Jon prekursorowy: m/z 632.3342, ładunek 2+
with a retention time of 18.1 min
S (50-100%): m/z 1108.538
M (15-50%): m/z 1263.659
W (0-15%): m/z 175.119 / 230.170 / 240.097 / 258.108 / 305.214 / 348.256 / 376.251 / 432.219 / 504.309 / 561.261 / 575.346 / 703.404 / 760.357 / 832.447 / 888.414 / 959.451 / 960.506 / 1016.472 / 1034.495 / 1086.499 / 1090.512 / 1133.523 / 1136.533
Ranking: {"[+304.2071]-AQAQEQER": 0.99}
Molecular formula: C45[13C]7H87N15[15N]2O19 | Theoretical neutral mass: 1262.6540 Da | Precursor mass error: -0.1 ppm | Share of listed intensity explained: 34% | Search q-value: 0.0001
Ions assigned: 175.119 y1, 305.214 cleaved tag, 348.256 a1, 376.251 b1, 432.219 y3, 504.309 b2, 561.261 y4, 575.346 b3, 703.404 b4, 760.357 y6, 832.447 b5, 888.414 y7, 960.506 b6, 1263.659 parent

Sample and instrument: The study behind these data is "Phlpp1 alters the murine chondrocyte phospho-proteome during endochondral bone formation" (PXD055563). The sample is from Mus musculus. Experimental condition: material: chondrocytes; extract: total protein (unenriched); fraction: 10. Proteins were proteolysed with trypsin. The peptides were measured on Orbitrap Fusion Lumos.